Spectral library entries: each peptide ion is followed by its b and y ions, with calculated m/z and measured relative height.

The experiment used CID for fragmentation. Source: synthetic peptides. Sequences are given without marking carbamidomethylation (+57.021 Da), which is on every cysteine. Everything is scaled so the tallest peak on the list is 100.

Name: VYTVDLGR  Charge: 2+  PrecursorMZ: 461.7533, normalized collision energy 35
[175.119,5] y1
[232.140,3] y2
[263.139,33] b2
[330.687,2] y6^2
[345.224,12] y3
[364.187,10] b3
[412.219,2] y7^2
[559.320,14] y5
[578.282,2] b5
[660.367,100] y6
[691.366,1] b6
[823.431,3] y7

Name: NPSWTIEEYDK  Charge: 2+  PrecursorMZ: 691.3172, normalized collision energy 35
[212.103,7] b2
[262.140,3] y2
[299.135,4] b3
[425.203,9] y3
[449.214,9] y7^2
[485.214,4] b4
[542.253,3] y8^2
[554.246,19] y4
[586.262,19] b5
[634.296,81] y10^2
[683.288,41] y5
[699.346,1] b6
[796.372,32] y6
[828.389,8] b7
[897.420,100] y7
[957.431,5] b8
[1083.499,63] y8
[1120.495,3] b9
[1170.531,29] y9
[1235.521,5] b10
[1267.584,1] y10

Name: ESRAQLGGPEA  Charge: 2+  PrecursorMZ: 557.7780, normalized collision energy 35
[217.082,1] b2
[219.098,1] y2
[316.150,44] y3
[343.185,6] b6^2
[371.696,3] b7^2
[373.172,33] y4
[400.206,3] b8^2
[430.193,53] y5
[444.220,12] b4
[448.733,9] b9^2
[449.741,9] y9^2
[493.257,7] y10^2
[513.254,100] b10^2
[543.277,43] y6
[572.279,37] b5
[671.336,17] y7
[685.363,87] b6
[742.373,60] y8
[799.406,49] b8
[896.458,3] b9
[898.474,4] y9
[985.506,2] y10

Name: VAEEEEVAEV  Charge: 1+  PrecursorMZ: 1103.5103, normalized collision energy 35
[429.198,2] b4
[558.241,5] b5
[687.283,21] b6
[786.352,100] b7
[857.389,74] b8
[986.431,5] b9

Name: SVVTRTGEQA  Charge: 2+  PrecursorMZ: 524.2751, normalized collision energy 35
[187.108,26] b2
[218.114,11] y2
[272.166,11] b5^2
[286.176,17] b3
[322.690,1] b6^2
[331.167,2] y6^2
[347.156,7] y3
[351.201,4] b7^2
[381.691,6] y7^2
[387.224,25] b4
[404.178,9] y4
[415.722,7] b8^2
[431.225,97] y8^2
[479.751,84] b9^2
[480.759,35] y9^2
[505.225,48] y5
[543.325,45] b5
[644.373,24] b6
[661.326,34] y6
[701.394,17] b7
[762.374,69] y7
[830.437,39] b8
[861.442,100] y8
[958.495,2] b9

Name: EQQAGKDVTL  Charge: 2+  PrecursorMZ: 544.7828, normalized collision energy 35
[233.150,84] y2
[258.108,9] b2
[316.684,4] y6^2
[379.177,12] b7^2
[386.167,10] b3
[416.232,29] y8^2
[447.245,16] y4
[457.204,12] b4
[479.235,100] b9^2
[480.261,7] y9^2
[514.226,6] b5
[575.340,13] y5
[632.361,97] y6
[642.321,9] b6
[703.398,46] y7
[757.348,4] b7
[831.457,29] y8
[856.416,39] b8
[957.464,12] b9

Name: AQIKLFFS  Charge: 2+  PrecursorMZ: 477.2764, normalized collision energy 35
[200.103,47] b2
[253.118,21] y2
[313.187,21] b3
[351.221,1] b6^2
[400.187,7] y3
[424.755,56] b7^2
[441.282,9] b4
[513.271,3] y4
[554.366,6] b5
[641.366,37] y5
[701.434,32] b6
[754.450,100] y6
[848.503,43] b7

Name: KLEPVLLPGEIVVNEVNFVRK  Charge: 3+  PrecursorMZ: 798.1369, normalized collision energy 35
[284.179,3] b5^2
[303.214,1] y2
[371.229,8] b3
[397.263,3] b7^2
[503.277,2] y8^2
[538.821,1] b10^2
[549.351,3] y4
[552.812,4] y9^2
[567.350,2] b5
[595.363,5] b11^2
[602.346,2] y10^2
[644.897,2] b12^2
[658.888,2] y11^2
[663.394,9] y5
[680.434,5] b6
[694.432,2] b13^2
[751.453,1] b14^2
[762.462,10] y6
[800.446,6] y14^2
[815.974,3] b15^2
[856.988,16] y15^2
[891.505,5] y7
[913.530,5] y16^2
[947.592,1] b9
[963.065,3] y17^2
[996.064,2] b18^2
[1005.548,16] y8
[1011.591,100] y18^2
[1076.635,35] b10
[1104.616,12] y9
[1123.649,4] b20^2
[1132.654,28] y20^2
[1189.719,7] b11
[1203.684,6] y10
[1288.787,4] b12
[1316.769,1] y11
[1387.856,1] b13
[1599.885,9] y14

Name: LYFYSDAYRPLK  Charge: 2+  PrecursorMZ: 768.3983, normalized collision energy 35
[277.155,18] b2
[357.250,15] y3
[424.223,16] b3
[475.259,5] y8^2
[513.351,24] y4
[556.790,15] y9^2
[587.286,2] b4
[590.277,2] b9^2
[630.325,100] y10^2
[674.318,2] b5
[676.414,28] y5
[695.346,2] b11^2
[711.856,37] y11^2
[747.451,54] y6
[789.345,5] b6
[860.383,4] b7
[862.478,36] y7
[949.510,86] y8
[1023.446,3] b8
[1112.573,62] y9
[1179.547,38] b9
[1259.642,48] y10
[1389.684,13] b11
[1422.705,2] y11

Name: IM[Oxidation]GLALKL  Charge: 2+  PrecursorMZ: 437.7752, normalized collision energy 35
[132.102,2] y1
[260.197,23] y2
[261.127,27] b2
[318.148,8] b3
[372.228,10] b7^2
[373.281,8] y3
[381.233,22] y7^2
[444.318,11] y4
[502.269,12] b5
[557.402,4] y5
[614.424,100] y6
[615.353,67] b6
[743.448,11] b7
[761.459,22] y7

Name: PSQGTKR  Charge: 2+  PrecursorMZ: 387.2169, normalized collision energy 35
[175.119,61] y1
[185.092,40] b2
[231.145,2] y4^2
[295.174,48] y5^2
[300.161,5] b6^2
[303.214,13] y2
[313.151,22] b3
[338.690,94] y6^2
[370.172,40] b4
[404.262,9] y3
[461.283,98] y4
[471.220,12] b5
[589.342,100] y5
[599.315,26] b6
[676.374,68] y6

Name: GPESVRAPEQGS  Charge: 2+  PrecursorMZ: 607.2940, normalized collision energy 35
[284.124,7] b3
[291.130,4] y3
[313.666,1] b6^2
[371.156,6] b4
[420.173,2] y4
[462.233,3] b9^2
[470.225,10] b5
[517.225,78] y5
[526.262,100] b10^2
[530.257,2] y10^2
[554.773,47] b11^2
[578.783,4] y11^2
[588.262,36] y6
[626.326,56] b6
[697.363,78] b7
[744.363,45] y7
[794.416,4] b8
[843.432,12] y8
[923.458,24] b9
[930.464,23] y9
[1051.517,5] b10
[1059.506,4] y10